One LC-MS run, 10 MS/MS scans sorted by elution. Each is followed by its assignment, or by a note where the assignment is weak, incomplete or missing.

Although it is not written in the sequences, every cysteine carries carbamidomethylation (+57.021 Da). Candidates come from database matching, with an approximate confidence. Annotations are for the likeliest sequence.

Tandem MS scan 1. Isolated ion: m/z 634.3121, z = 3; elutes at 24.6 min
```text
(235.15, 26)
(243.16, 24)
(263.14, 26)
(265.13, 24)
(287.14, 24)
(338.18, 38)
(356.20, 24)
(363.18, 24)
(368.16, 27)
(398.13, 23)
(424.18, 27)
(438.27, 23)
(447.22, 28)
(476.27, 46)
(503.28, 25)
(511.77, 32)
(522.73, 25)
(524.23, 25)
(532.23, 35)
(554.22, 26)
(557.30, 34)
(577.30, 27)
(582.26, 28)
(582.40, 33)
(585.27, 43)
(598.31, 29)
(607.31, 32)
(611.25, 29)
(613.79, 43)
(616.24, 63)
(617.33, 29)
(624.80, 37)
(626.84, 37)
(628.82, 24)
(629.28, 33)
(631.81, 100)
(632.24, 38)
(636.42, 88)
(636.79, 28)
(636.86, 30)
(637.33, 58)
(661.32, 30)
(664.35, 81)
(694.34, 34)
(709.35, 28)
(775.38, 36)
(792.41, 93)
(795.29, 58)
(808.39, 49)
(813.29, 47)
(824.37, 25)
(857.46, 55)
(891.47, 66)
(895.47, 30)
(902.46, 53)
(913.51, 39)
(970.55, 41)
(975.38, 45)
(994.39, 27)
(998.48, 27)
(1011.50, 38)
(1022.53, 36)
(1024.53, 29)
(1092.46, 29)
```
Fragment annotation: none made
Rank 1: not identified
Precursor neutral mass: 1899.914 Da

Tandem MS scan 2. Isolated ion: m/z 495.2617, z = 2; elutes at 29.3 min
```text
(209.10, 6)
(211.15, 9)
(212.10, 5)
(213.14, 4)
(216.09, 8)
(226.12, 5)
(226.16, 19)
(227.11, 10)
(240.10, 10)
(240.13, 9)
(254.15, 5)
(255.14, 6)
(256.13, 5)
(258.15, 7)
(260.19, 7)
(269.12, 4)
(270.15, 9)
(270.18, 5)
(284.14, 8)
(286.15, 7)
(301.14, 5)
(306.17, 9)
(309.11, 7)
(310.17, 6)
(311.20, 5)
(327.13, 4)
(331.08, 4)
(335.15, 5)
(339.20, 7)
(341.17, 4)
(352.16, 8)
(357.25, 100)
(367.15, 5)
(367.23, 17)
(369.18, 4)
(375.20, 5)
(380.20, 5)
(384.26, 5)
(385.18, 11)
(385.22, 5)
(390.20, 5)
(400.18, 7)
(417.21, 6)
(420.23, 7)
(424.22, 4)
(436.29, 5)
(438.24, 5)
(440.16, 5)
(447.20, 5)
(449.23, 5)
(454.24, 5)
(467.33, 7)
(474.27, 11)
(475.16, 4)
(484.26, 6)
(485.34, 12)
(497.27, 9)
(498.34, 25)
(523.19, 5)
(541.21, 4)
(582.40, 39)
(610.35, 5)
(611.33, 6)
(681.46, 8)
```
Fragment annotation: none made
Rank 1: no confident match
Precursor neutral mass: 988.509 Da

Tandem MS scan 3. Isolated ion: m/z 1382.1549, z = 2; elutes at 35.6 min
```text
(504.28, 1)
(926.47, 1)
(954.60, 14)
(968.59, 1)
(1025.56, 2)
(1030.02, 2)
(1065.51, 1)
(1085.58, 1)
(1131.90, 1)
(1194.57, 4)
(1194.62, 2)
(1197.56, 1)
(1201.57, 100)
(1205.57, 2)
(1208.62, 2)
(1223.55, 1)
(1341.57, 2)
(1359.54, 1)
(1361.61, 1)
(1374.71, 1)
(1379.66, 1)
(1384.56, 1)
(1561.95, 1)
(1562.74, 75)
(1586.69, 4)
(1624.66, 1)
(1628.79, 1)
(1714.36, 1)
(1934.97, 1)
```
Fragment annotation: none made
Rank 1: no confident match
Precursor neutral mass: 2762.295 Da

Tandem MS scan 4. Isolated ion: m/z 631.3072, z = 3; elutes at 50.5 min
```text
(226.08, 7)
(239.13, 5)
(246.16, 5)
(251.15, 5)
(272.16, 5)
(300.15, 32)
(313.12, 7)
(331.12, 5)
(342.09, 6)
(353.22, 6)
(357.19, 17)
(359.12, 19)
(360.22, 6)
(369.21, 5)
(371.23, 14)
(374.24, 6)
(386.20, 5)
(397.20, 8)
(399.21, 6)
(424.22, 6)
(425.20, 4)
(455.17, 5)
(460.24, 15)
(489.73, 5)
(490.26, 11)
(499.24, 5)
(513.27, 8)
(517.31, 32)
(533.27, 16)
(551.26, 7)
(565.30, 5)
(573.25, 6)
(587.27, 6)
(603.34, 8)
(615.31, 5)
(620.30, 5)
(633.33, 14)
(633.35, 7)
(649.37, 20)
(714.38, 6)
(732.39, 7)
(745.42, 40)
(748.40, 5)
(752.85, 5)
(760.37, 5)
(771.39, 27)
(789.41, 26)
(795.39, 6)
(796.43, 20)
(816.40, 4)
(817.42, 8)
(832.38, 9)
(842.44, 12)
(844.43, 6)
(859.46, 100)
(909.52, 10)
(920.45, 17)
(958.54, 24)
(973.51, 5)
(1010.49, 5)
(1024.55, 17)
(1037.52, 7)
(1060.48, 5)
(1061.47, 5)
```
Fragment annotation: none made
Rank 1: no reliable match
Precursor neutral mass: 1890.900 Da

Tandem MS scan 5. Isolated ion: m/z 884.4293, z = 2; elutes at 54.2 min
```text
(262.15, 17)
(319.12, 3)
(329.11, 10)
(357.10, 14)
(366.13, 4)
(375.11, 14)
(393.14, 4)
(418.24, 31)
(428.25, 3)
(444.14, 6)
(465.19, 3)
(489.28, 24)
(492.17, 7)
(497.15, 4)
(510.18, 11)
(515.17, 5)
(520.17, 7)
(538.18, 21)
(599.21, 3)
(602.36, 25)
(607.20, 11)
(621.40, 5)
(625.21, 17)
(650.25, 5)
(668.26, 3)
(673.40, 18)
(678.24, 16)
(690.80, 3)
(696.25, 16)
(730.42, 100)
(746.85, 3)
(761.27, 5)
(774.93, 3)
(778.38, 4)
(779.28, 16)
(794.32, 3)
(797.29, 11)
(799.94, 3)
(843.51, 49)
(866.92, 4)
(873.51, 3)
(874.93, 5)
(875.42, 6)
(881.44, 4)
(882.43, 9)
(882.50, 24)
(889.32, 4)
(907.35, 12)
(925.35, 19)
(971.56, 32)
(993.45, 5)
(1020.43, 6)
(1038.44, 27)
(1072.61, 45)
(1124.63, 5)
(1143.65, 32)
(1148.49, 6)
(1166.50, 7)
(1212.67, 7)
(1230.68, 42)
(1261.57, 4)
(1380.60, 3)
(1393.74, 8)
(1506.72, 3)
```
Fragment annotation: none made
Rank 1: unidentified
Precursor neutral mass: 1766.844 Da

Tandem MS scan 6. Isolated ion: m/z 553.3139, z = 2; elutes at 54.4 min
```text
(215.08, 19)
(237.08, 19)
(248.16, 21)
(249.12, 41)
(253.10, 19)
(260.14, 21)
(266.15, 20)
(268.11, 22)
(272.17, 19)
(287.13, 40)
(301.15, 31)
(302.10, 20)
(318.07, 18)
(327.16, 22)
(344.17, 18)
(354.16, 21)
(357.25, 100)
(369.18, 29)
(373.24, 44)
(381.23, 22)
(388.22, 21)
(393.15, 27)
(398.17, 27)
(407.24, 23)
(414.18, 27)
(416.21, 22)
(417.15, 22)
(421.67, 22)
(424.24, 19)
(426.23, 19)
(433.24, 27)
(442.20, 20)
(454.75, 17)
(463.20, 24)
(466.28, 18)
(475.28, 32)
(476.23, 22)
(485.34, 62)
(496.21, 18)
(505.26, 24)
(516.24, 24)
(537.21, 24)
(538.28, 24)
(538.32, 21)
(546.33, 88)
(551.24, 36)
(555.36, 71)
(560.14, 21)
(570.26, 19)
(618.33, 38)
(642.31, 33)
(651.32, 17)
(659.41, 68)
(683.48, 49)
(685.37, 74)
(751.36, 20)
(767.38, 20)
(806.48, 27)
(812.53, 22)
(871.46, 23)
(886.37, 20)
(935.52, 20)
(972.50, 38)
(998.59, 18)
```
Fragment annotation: none made
Rank 1: none found
Precursor neutral mass: 1104.613 Da

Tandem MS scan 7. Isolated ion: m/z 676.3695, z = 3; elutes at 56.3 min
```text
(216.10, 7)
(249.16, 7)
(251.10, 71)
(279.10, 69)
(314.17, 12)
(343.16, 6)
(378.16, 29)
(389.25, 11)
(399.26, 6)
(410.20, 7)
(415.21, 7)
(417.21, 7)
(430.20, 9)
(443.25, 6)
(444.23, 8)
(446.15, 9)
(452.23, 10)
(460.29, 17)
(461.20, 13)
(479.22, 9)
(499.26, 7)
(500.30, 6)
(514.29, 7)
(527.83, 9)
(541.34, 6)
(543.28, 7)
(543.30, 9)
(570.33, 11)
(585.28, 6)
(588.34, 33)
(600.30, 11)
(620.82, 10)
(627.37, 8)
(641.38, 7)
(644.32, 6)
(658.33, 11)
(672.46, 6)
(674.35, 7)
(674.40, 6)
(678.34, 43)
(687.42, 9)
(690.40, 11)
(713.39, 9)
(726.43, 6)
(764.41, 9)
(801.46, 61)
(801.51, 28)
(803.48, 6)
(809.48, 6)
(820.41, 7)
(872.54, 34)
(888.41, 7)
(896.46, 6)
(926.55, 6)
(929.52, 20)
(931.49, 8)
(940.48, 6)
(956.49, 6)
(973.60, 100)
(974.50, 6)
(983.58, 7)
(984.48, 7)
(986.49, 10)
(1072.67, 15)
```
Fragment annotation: none made
Rank 1: no confident match
Precursor neutral mass: 2026.087 Da
Part of the spectrum fits: DYVTAETLVLVK [z=2] - b2 279.10, b3 378.16, b4 479.22, y6 672.46, y8 872.54, y9 973.60

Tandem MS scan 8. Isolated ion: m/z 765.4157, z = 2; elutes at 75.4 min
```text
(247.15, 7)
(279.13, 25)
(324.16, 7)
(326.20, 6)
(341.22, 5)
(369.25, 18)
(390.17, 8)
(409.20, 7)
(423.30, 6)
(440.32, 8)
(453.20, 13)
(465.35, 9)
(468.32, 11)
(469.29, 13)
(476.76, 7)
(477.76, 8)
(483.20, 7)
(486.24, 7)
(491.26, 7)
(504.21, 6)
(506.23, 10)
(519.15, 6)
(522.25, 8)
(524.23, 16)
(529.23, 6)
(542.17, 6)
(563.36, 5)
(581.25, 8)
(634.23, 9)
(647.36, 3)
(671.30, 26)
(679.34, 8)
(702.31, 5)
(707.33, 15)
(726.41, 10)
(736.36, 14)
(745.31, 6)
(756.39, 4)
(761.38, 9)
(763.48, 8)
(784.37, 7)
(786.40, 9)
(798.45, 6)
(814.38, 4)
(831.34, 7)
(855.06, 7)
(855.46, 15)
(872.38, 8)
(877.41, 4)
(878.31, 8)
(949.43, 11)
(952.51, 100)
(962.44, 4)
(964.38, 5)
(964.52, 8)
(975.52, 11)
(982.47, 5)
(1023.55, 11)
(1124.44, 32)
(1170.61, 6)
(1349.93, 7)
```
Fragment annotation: none made
Rank 1: no peptide assigned
Precursor neutral mass: 1528.817 Da

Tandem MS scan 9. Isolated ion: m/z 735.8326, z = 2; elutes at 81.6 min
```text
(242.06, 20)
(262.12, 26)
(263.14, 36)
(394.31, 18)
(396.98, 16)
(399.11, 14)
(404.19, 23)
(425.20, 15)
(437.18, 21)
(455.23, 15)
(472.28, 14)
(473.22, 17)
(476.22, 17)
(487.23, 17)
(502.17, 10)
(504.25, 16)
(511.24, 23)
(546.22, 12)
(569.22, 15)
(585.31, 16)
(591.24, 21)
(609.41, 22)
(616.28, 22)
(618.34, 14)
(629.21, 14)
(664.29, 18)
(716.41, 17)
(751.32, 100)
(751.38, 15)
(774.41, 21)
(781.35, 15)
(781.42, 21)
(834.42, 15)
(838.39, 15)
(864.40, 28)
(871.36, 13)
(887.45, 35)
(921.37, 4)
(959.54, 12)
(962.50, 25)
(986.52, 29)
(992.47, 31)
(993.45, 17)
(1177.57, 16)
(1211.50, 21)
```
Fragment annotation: {"y7": 864.40, "b8": 993.45}
Rank 1: EMAKM[Oxidation]RETSDEK
Match confidence: outside chance
Alternatives: EM[Oxidation]AKMRETSDEK [outside chance]
Precursor neutral mass: 1469.651 Da

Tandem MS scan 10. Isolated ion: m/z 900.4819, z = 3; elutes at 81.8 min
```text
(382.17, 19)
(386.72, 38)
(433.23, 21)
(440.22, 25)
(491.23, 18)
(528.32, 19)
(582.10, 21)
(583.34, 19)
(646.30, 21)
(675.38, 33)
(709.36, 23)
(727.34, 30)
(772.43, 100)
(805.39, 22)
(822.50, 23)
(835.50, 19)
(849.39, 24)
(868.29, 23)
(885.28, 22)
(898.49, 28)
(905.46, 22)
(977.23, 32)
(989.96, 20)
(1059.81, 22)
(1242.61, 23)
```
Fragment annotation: {"y8": 772.43, "y8(2+)": 386.72, "y7": 675.38, "b4": 491.23}
Rank 1: VYPMPIVAILSTGDELVEPTAGTLGR
Match confidence: uncertain
Precursor neutral mass: 2698.424 Da

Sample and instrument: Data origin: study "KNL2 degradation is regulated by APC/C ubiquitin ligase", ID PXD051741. Species: Arabidopsis thaliana. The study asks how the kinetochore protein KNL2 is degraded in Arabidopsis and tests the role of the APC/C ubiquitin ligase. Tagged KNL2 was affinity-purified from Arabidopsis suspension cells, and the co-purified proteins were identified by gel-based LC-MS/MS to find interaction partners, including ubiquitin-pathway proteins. Sample conditions: extract: IgG bead affinity purification, in-gel tryptic digest. Peptides were generated by digestion with trypsin. Spectra from maXis.